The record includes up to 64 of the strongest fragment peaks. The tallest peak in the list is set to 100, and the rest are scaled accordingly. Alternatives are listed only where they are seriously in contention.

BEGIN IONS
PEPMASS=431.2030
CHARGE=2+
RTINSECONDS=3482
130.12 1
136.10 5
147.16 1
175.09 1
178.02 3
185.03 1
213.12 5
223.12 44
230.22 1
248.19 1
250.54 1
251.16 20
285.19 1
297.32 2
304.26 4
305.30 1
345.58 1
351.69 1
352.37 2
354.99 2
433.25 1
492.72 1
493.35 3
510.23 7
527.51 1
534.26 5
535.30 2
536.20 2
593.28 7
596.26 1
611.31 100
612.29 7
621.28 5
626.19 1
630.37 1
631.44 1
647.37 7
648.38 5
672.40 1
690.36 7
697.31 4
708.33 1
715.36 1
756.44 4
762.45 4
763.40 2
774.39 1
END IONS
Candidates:
1) SYTDFTK, 99%
PTMs: none; Theoretical neutral mass: 860.3916 Da; Precursor error: -0.2 ppm; Bonds covered: 2 of 6; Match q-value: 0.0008; Taxon: Bdellovibrio bacteriovorus; Neutral mass: 860.391 Da; Order taken from the database: S1-Y2, D4-K7
Annotated peaks:
immonium Y 136.10
a2 223.12
b2 251.16
y4-17 493.35
y4 510.23
y5-18 593.28
y5 611.31
y5 13C 612.29
b6-18 697.31
y6-18 756.44

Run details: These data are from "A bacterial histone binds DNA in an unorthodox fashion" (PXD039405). The sample: organism: Bdellovibrio bacteriovorus; material: cells; extract: sucrose gradient top fraction (soluble cytosolic proteins); method: LTQ Orbitrap Velos, CID, 120 min stepped gradient. Peptides were produced with trypsin as the protease. Precursors were fragmented using CID. Low-resolution MS/MS; allow 0.5 m/z on fragment masses.